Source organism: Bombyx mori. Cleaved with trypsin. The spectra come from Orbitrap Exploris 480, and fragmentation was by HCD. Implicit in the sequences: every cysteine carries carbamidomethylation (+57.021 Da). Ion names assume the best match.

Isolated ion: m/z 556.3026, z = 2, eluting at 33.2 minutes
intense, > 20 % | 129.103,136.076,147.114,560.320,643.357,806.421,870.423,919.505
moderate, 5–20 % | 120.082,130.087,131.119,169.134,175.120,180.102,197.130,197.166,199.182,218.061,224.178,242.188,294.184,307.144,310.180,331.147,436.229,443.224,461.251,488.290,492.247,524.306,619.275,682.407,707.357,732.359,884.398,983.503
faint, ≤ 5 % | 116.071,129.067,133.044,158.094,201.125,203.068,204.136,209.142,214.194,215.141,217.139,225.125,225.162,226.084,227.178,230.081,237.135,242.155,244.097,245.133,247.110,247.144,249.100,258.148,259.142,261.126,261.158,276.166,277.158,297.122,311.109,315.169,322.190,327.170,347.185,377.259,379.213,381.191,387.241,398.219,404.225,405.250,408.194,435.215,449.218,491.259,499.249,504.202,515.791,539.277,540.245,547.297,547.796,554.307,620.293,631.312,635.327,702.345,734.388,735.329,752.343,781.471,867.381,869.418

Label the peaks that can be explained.
y1 at 175.120, y2 at 276.166, y3 at 404.225, y4 at 461.251, y5 at 560.320, y6 at 707.357, y7 at 870.423, y8 at 983.503, b2 at 242.188, b3 at 405.250, y1-NH3 at 158.094, y2-NH3 at 259.142, y6-CH4SO at 643.357, y7-CH4SO at 806.421, y8-CH4SO at 919.505, b2-H2O at 224.178, b2-NH3 at 225.162, b3-H2O at 387.241, b4-CH4SO at 488.290, a2 at 214.194, a3 at 377.259, precursor-CH4SO(2+) at 524.306, precursor-H2O(2+) at 547.297, precursor-NH3(2+) at 547.796, immonium Y at 136.076

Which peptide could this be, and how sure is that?
KLYM(ox)VGQTR
Reliability: 0.99

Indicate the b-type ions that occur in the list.
b2 and b3.